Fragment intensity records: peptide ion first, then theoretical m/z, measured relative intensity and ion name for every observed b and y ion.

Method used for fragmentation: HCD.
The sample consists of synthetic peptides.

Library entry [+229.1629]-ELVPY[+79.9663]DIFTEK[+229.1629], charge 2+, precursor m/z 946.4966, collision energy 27
Mz = 359.213, intensity = 10, assignment = b1
Mz = 376.276, intensity = 14, assignment = y1
Mz = 472.297, intensity = 31, assignment = b2
Mz = 505.318, intensity = 5, assignment = y2
Mz = 571.365, intensity = 100, assignment = b3
Mz = 606.366, intensity = 7, assignment = y3
Mz = 661.318, intensity = 4, assignment = y8++
Mz = 753.434, intensity = 3, assignment = y4
Mz = 866.518, intensity = 11, assignment = y5
Mz = 1026.475, intensity = 8, assignment = b6
Mz = 1139.559, intensity = 3, assignment = b7
Mz = 1321.628, intensity = 63, assignment = y8
Mz = 1420.696, intensity = 17, assignment = y9
Mz = 1533.780, intensity = 3, assignment = y10

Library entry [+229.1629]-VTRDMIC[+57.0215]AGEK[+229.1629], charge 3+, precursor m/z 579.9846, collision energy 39
Mz = 329.239, intensity = 20, assignment = b1
Mz = 351.211, intensity = 80, assignment = b4++
Mz = 376.276, intensity = 90, assignment = y1
Mz = 416.731, intensity = 20, assignment = b5++
Mz = 505.318, intensity = 20, assignment = y2
Mz = 553.288, intensity = 20, assignment = b7++
Mz = 562.340, intensity = 100, assignment = y3
Mz = 633.377, intensity = 70, assignment = y4
Mz = 793.408, intensity = 90, assignment = y5

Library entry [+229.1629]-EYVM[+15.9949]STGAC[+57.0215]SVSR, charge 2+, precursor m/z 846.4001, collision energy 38
Mz = 175.119, intensity = 34, assignment = y1
Mz = 262.151, intensity = 8, assignment = y2
Mz = 359.213, intensity = 100, assignment = b1
Mz = 361.219, intensity = 8, assignment = y3
Mz = 419.198, intensity = 1, assignment = y8++
Mz = 448.251, intensity = 10, assignment = y4
Mz = 522.276, intensity = 77, assignment = b2
Mz = 608.282, intensity = 5, assignment = y5
Mz = 621.345, intensity = 50, assignment = b3
Mz = 679.319, intensity = 4, assignment = y6
Mz = 736.341, intensity = 25, assignment = y7
Mz = 768.380, intensity = 8, assignment = b4
Mz = 837.388, intensity = 30, assignment = y8
Mz = 855.412, intensity = 2, assignment = b5
Mz = 924.420, intensity = 27, assignment = y9
Mz = 956.460, intensity = 2, assignment = b6
Mz = 1013.481, intensity = 2, assignment = b7
Mz = 1071.456, intensity = 4, assignment = y10
Mz = 1084.518, intensity = 4, assignment = b8
Mz = 1170.524, intensity = 2, assignment = y11
Mz = 1333.588, intensity = 3, assignment = y12

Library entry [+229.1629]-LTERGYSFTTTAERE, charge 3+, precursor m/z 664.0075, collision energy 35
Mz = 148.060, intensity = 19, assignment = y1
Mz = 304.162, intensity = 100, assignment = y2
Mz = 343.254, intensity = 32, assignment = b1
Mz = 365.226, intensity = 70, assignment = b4++
Mz = 393.737, intensity = 14, assignment = b5++
Mz = 433.204, intensity = 14, assignment = y3
Mz = 444.302, intensity = 19, assignment = b2
Mz = 475.269, intensity = 12, assignment = b6++
Mz = 504.241, intensity = 35, assignment = y4
Mz = 518.785, intensity = 26, assignment = b7++
Mz = 573.345, intensity = 46, assignment = b3
Mz = 592.319, intensity = 30, assignment = b8++
Mz = 605.289, intensity = 61, assignment = y5
Mz = 642.843, intensity = 39, assignment = b9++
Mz = 693.367, intensity = 37, assignment = b10++
Mz = 706.337, intensity = 88, assignment = y6
Mz = 709.339, intensity = 44, assignment = y12++
Mz = 743.891, intensity = 53, assignment = b11++
Mz = 779.409, intensity = 39, assignment = b12++
Mz = 807.384, intensity = 74, assignment = y7
Mz = 824.384, intensity = 21, assignment = y14++
Mz = 843.930, intensity = 61, assignment = b13++
Mz = 954.453, intensity = 32, assignment = y8
Mz = 1041.485, intensity = 26, assignment = y9
Mz = 1261.570, intensity = 19, assignment = y11

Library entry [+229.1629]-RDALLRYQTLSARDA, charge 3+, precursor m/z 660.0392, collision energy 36
Mz = 205.082, intensity = 25, assignment = y2
Mz = 386.271, intensity = 25, assignment = b1
Mz = 477.806, intensity = 50, assignment = b6++
Mz = 501.298, intensity = 50, assignment = b2
Mz = 519.252, intensity = 25, assignment = y5
Mz = 632.336, intensity = 25, assignment = y6
Mz = 733.384, intensity = 50, assignment = y7
Mz = 739.410, intensity = 100, assignment = y13++
Mz = 773.949, intensity = 25, assignment = b11++
Mz = 796.923, intensity = 50, assignment = y14++
Mz = 809.467, intensity = 50, assignment = b12++
Mz = 861.442, intensity = 25, assignment = y8
Mz = 1024.506, intensity = 50, assignment = y9

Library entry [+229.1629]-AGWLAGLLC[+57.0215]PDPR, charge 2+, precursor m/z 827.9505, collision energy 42
Mz = 175.119, intensity = 27, assignment = y1
Mz = 272.172, intensity = 100, assignment = y2
Mz = 301.207, intensity = 5, assignment = b1
Mz = 358.229, intensity = 9, assignment = b2
Mz = 544.308, intensity = 15, assignment = b3
Mz = 657.392, intensity = 11, assignment = b4
Mz = 728.429, intensity = 7, assignment = b5
Mz = 785.451, intensity = 11, assignment = b6
Mz = 898.535, intensity = 7, assignment = b7
Mz = 1011.619, intensity = 2, assignment = b8

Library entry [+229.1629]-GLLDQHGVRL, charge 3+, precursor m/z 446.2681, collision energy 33
Mz = 132.102, intensity = 1, assignment = y1
Mz = 287.192, intensity = 7, assignment = b1
Mz = 288.203, intensity = 5, assignment = y2
Mz = 291.180, intensity = 35, assignment = y5++
Mz = 355.209, intensity = 5, assignment = y6++
Mz = 387.271, intensity = 7, assignment = y3
Mz = 400.276, intensity = 40, assignment = b2
Mz = 412.722, intensity = 3, assignment = y7++
Mz = 444.293, intensity = 93, assignment = y4
Mz = 447.256, intensity = 4, assignment = b6++
Mz = 469.264, intensity = 3, assignment = y8++
Mz = 475.766, intensity = 4, assignment = b7++
Mz = 513.360, intensity = 23, assignment = b3
Mz = 525.301, intensity = 1, assignment = b8++
Mz = 525.806, intensity = 1, assignment = y9++
Mz = 581.352, intensity = 32, assignment = y5
Mz = 628.387, intensity = 100, assignment = b4
Mz = 709.410, intensity = 4, assignment = y6
Mz = 756.445, intensity = 27, assignment = b5
Mz = 824.437, intensity = 4, assignment = y7